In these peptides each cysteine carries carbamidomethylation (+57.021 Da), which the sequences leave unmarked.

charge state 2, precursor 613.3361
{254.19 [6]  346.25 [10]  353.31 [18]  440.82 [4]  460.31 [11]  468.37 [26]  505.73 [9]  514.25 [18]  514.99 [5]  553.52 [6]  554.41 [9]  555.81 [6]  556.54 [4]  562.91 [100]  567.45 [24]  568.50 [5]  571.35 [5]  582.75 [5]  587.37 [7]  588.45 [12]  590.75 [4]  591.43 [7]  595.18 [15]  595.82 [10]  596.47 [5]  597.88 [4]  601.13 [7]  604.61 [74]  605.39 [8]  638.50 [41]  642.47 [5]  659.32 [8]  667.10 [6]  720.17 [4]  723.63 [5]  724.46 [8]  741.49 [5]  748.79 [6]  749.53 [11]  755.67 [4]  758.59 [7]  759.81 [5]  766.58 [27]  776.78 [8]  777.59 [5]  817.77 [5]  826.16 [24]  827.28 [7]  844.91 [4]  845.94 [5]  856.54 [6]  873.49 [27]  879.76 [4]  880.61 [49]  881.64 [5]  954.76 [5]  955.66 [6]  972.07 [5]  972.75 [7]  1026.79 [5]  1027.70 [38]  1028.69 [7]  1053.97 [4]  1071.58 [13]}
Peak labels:
254.19: y2
346.25: b3
353.31: y3
440.82: y8 2+
460.31: b4
468.37: y4
514.25: y9 2+
562.91: y10 2+
567.45: y5
568.50: y5 M+1
571.35: b5-NH3
588.45: b5
604.61: precursor-H2O 2+
638.50: y6
642.47: b6-NH3
659.32: b6
741.49: b7-NH3
749.53: y7-NH3
758.59: b7
766.58: y7
856.54: b8-NH3
873.49: b8
880.61: y8
881.64: y8 M+1
1027.70: y9
1028.69: y9 M+1
1071.58: b10
Suggested sequence: TPFNQAVDVVK[Label:13C(6)15N(2)]
How sure: 99%
Alternative assignments: none close
Modifications: a heavy SILAC label on K11 | Calculated mass: 1224.6594 Da | Explained intensity: 70% | Backbone bonds with an ion: 10 of 10 | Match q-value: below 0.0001 | Species: Staphylococcus aureus | Measured neutral mass: 1224.658 Da

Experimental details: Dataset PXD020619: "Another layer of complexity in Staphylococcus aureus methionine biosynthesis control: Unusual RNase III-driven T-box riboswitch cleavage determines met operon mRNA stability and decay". Species of origin: Staphylococcus aureus subsp. aureus str. Newman. For digestion, trypsin was used. Precursor fragmentation: CID. Fragments were measured at unit resolution, so match them within 0.5 m/z.